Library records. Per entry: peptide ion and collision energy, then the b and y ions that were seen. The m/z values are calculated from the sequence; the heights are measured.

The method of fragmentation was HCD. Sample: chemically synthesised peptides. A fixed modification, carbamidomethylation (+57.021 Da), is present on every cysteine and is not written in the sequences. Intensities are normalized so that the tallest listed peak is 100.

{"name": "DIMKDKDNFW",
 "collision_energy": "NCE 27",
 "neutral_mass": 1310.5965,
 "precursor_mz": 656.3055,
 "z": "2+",
 "msms": [[1107.514, 40.99, "b9"], [1083.493, 64.99, "y8"], [960.445, 24.00, "b8"], [952.452, 68.02, "y7"], [846.403, 16.00, "b7"], [824.357, 54.00, "y6"], [709.330, 11.00, "y5"], [603.281, 12.00, "b5"], [598.792, 23.00, "y9^2"], [554.261, 42.99, "b9^2"], [542.250, 83.01, "y8^2"], [480.726, 6.00, "b8^2"], [476.730, 17.00, "y7^2"], [466.208, 5.00, "y3"], [360.159, 6.00, "b3"], [352.166, 32.01, "y2"], [229.118, 100.00, "b2"], [205.097, 60.01, "y1"]]}

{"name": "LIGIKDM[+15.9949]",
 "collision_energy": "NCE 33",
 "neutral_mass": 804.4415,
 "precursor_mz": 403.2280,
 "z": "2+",
 "msms": [[692.365, 13.00, "y6"], [579.281, 100.00, "y5"], [522.259, 9.00, "y4"], [409.175, 87.99, "y3"], [346.686, 1.00, "y6^2"], [284.197, 4.00, "b3"], [281.080, 21.00, "y2"], [227.175, 11.00, "b2"], [166.053, 4.00, "y1"]]}

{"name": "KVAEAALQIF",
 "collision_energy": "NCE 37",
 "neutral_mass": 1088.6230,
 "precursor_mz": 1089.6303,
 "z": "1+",
 "msms": [[811.467, 39.16, "b8"], [683.409, 78.32, "b7"], [570.325, 100.00, "b6"], [499.287, 73.92, "b5"], [428.250, 91.36, "b4"], [299.208, 63.08, "b3"], [228.171, 19.58, "b2"], [166.086, 34.80, "y1"]]}

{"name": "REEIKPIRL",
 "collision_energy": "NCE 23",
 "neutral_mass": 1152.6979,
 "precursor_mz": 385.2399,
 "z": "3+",
 "msms": [[656.373, 14.00, "b5"], [626.435, 3.00, "y5"], [528.278, 50.00, "b4"], [498.340, 100.00, "y4"], [415.194, 45.00, "b3"], [401.287, 4.00, "y3"], [377.216, 3.00, "b6^2"], [370.263, 12.00, "y6^2"], [328.690, 2.00, "b5^2"], [313.721, 5.00, "y5^2"], [286.151, 2.00, "b2"], [249.674, 27.00, "y4^2"]]}

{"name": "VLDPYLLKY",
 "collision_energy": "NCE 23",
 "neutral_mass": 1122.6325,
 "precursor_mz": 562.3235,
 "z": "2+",
 "msms": [[1024.571, 14.00, "y8"], [942.566, 2.00, "b8"], [911.487, 100.00, "y7"], [814.471, 11.00, "b7"], [796.460, 66.02, "y6"], [701.387, 5.00, "b6"], [699.408, 3.00, "y5"], [588.303, 2.00, "b5"], [536.344, 3.00, "y4"], [512.789, 3.00, "y8^2"], [471.787, 2.00, "b8^2"], [456.247, 17.00, "y7^2"], [423.260, 6.00, "y3"], [398.734, 10.00, "y6^2"], [328.187, 48.00, "b3"], [310.176, 13.00, "y2"], [213.160, 64.01, "b2"], [182.081, 9.00, "y1"]]}

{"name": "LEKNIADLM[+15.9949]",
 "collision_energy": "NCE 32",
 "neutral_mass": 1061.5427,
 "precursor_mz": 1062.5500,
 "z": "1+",
 "msms": [[897.504, 33.01, "b8"], [820.423, 15.00, "y7"], [784.420, 50.00, "b7"], [692.328, 6.00, "y6"], [669.393, 43.99, "b6"], [598.356, 60.99, "b5"], [578.285, 12.00, "y5"], [485.272, 100.00, "b4"], [465.201, 11.00, "y4"], [394.164, 6.00, "y3"], [371.229, 21.00, "b3"], [279.137, 18.99, "y2"], [243.134, 12.00, "b2"], [166.053, 16.00, "y1"]]}

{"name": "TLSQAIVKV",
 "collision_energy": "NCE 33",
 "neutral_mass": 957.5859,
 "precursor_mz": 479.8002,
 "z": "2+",
 "msms": [[857.545, 5.00, "y8"], [744.461, 100.00, "y7"], [657.429, 8.00, "y6"], [614.351, 3.00, "b6"], [529.371, 24.00, "y5"], [501.267, 7.00, "b5"], [458.334, 11.00, "y4"], [421.261, 2.00, "b8^2"], [345.250, 34.01, "y3"], [302.171, 5.00, "b3"], [246.181, 58.01, "y2"], [215.139, 52.00, "b2"], [118.086, 4.00, "y1"]]}

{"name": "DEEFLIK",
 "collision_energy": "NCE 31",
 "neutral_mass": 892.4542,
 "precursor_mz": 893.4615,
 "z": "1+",
 "msms": [[778.435, 7.00, "y6"], [649.392, 6.00, "y5"], [634.272, 26.00, "b5"], [521.188, 81.98, "b4"], [520.349, 14.00, "y4"], [374.119, 100.00, "b3"], [373.281, 18.99, "y3"], [260.197, 28.00, "y2"], [245.077, 41.99, "b2"], [147.113, 32.01, "y1"]]}